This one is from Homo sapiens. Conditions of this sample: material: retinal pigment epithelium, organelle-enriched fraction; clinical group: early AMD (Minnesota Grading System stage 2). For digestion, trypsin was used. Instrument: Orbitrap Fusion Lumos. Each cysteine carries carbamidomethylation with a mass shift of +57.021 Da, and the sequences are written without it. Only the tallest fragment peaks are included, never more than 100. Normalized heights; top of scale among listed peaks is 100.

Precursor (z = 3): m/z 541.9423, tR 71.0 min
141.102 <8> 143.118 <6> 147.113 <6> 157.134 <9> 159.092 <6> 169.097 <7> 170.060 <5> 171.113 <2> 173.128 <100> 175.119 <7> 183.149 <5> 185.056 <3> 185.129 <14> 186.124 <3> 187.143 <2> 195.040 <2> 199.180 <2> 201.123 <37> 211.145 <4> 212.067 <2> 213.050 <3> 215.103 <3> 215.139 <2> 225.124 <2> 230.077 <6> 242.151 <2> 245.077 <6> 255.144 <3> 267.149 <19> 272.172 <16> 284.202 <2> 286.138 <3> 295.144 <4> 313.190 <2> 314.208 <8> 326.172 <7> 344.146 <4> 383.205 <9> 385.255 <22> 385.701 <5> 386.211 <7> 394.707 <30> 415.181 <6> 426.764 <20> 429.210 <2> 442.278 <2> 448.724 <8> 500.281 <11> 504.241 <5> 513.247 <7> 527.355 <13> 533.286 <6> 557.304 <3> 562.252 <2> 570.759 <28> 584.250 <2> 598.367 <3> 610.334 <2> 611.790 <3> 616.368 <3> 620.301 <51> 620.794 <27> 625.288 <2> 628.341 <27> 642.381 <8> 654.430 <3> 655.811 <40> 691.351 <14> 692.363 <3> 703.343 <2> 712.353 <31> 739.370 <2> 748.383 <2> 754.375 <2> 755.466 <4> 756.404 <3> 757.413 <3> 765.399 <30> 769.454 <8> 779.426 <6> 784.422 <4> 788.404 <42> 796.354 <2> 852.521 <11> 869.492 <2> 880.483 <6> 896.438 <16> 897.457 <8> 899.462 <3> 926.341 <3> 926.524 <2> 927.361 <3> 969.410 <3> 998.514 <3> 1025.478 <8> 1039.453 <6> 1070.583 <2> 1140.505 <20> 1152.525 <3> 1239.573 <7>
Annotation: 143.12 = int. AV-CO, 157.13 = int. LA-CO, 171.11 = int. AV, 173.13 = a2, 175.12 = y1, 183.15 = int. LP-CO, 185.13 = int. LA, 201.12 = b2, 211.15 = int. LP, 215.10 = int. VD, 245.08 = int. DE, 255.14 = y2-NH3, 272.17 = y2, 286.14 = int. AVD, 314.21 = b3, 326.17 = int. DLP, 344.15 = int. VDE, 383.21 = y6^2, 385.26 = y3, 415.18 = int. AVDE, 448.72 = y7^2, 500.28 = y4, 504.24 = y8-H2O^2, 513.25 = y8^2, 570.76 = y9^2, 610.33 = y5-H2O, 628.34 = y5, 655.81 = y11^2, 703.34 = y12-H2O^2, 712.35 = y12^2, 765.40 = y6, 896.44 = y7, 1025.48 = y8, 1140.51 = y9, 1239.57 = b11
What it could be:
#1 SLLAVDEMHQDLPR: almost certain
Theoretical neutral mass: 1622.8086 Da
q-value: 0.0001
Protein match: Bestrophin-1 (BEST1, O76090)
Residues: 318-331